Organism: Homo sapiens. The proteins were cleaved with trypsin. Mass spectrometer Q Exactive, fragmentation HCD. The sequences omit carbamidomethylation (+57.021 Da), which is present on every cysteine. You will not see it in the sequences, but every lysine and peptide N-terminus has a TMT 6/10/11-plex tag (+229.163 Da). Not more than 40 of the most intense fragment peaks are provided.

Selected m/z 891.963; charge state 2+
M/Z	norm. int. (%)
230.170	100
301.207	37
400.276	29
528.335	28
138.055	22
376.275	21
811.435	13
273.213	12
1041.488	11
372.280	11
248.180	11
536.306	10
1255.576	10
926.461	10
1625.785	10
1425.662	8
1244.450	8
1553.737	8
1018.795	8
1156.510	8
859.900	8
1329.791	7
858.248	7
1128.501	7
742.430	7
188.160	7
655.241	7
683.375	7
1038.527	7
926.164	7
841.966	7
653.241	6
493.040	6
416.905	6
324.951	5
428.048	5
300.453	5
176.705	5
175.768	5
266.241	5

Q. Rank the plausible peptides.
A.
1) AVQVDDDQFCK (high)

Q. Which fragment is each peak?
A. 230.17 -> cleaved tag, 273.21 -> a1, 301.21 -> b1, 372.28 -> a2, 376.28 -> y1, 400.28 -> b2, 528.34 -> b3, 536.31 -> y2, 683.38 -> y3, 742.43 -> b5, 811.44 -> y4, 926.46 -> y5, 1041.49 -> y6, 1156.51 -> y7, 1255.58 -> y8